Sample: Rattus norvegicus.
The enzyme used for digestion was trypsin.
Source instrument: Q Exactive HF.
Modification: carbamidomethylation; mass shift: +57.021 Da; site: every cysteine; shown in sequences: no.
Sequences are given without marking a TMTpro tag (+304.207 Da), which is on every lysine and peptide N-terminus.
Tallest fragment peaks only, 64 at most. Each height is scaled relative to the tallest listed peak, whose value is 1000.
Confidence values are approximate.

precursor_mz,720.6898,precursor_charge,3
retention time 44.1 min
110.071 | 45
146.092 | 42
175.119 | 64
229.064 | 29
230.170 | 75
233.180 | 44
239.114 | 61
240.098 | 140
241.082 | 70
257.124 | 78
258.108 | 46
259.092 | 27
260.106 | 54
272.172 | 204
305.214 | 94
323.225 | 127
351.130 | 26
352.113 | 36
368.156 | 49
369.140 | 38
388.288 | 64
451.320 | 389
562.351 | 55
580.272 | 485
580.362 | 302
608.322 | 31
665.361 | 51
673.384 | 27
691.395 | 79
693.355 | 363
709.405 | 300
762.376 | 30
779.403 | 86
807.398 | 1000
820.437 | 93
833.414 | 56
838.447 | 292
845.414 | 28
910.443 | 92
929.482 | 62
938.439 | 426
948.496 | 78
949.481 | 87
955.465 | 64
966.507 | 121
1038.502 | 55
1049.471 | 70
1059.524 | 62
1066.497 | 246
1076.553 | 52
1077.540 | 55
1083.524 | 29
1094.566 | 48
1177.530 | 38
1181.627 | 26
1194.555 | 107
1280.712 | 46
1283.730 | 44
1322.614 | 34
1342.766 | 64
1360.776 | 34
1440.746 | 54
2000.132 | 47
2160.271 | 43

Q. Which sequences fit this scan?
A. CDLNMQQQEEEK (near certain, 99%)

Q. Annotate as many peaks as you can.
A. 240.098 [int QE-H2O], 241.082 [int EE-H2O], 257.124 [int QQ], 258.108 [int QE], 259.092 [int EE], 260.106 [int MQ], 305.214 [whole tag], 451.320 [y1], 562.351 [y2-H2O], 580.272 [b2], 580.362 [y2], 665.361 [a3], 691.395 [y3-H2O], 693.355 [b3], 709.405 [y3], 779.403 [a4], 807.398 [b4], 820.437 [y4-H2O], 838.447 [y4], 910.443 [a5], 938.439 [b5], 948.496 [y5-H2O], 949.481 [y5-NH3], 966.507 [y5], 1038.502 [a6], 1049.471 [b6-NH3], 1066.497 [b6], 1076.553 [y6-H2O], 1077.540 [y6-NH3], 1094.566 [y6], 1177.530 [b7-NH3], 1194.555 [b7], 1322.614 [b8]

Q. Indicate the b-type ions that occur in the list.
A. b2, b3, b4, b5, b6, b7 and b8.

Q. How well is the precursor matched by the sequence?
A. The calculated m/z equals 720.6901; accordingly, the error equals -0.4 ppm.